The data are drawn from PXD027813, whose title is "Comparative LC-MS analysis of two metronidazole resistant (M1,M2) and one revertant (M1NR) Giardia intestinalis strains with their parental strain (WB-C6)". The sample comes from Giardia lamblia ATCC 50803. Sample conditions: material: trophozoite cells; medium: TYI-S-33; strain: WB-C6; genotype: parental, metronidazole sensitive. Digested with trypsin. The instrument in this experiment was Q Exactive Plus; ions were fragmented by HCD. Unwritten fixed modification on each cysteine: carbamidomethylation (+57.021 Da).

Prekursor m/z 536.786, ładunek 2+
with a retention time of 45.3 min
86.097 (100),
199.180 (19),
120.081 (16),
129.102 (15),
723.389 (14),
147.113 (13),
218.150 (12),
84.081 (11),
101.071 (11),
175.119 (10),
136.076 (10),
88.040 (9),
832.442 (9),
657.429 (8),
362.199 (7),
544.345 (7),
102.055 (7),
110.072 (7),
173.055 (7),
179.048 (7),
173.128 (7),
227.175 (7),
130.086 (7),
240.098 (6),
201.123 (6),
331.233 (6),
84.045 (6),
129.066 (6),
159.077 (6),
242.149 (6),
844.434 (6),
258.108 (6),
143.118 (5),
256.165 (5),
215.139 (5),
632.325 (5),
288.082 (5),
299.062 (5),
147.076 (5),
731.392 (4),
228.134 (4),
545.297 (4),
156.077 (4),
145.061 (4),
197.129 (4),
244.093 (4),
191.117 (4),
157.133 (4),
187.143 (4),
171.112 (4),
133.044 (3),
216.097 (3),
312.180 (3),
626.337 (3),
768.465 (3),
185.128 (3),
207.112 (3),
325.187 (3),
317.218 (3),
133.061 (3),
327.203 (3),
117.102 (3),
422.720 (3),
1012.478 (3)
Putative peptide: DGDQLNVIAK - 0.99
Mods: none | Chemical formula: C45H77N13O17 | Explained intensity: 47% | Protein: WD40 repeat protein (GL50803_0015581, A8B9E8) | Location: 252-261 | Neutral mass: 1071.557 Da | Order not fixed by the main ion series: D1-G2, N6-V7
Peak assignments: 86.10 [L/I immonium], 129.10 [y1-H2O], 147.11 [y1], 218.15 [y2], 84.08 [K-NH3 immonium], 101.07 [Q immonium], 88.04 [a1], 657.43 [y6], 544.35 [y5], 173.06 [b2], 130.09 [y1-NH3], 201.12 [y2-NH3], 331.23 [y3], 84.05 [Q-NH3 immonium], 288.08 [b3], 145.06 [a2], 768.47 [y7-NH3], 327.20 [LNV internal]